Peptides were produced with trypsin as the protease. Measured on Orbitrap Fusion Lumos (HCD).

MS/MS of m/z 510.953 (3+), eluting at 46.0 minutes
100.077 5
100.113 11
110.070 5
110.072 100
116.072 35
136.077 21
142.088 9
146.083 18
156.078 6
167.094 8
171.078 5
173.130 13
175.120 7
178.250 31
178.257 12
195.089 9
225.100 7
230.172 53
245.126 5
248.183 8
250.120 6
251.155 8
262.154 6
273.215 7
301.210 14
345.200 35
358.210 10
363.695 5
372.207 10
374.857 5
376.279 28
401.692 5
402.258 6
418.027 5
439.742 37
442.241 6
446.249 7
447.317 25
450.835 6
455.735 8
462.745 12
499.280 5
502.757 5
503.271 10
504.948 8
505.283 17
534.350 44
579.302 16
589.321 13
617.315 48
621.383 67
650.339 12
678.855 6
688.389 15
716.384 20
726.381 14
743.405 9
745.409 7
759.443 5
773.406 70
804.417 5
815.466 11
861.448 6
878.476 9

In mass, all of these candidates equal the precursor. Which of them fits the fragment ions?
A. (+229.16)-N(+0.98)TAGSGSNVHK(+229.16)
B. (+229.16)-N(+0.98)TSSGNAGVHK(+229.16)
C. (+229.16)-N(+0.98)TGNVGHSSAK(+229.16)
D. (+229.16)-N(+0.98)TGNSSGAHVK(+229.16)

Choice C ((+229.16)-N(+0.98)TGNVGHSSAK(+229.16)).

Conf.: 0.99
Annotation:
376.279,y1
447.317,y2
534.350,y3
621.383,y4
815.466,y6
345.200,b1
446.249,b2
503.271,b3
617.315,b4
716.384,b5
773.406,b6
455.735,b7 2+
589.321,a4
688.389,a5
745.409,a6
504.948,precursor-H2O 3+
167.094,GH-CO internal
195.089,GH internal
225.100,HS internal
110.072,imm H
230.172,intact tag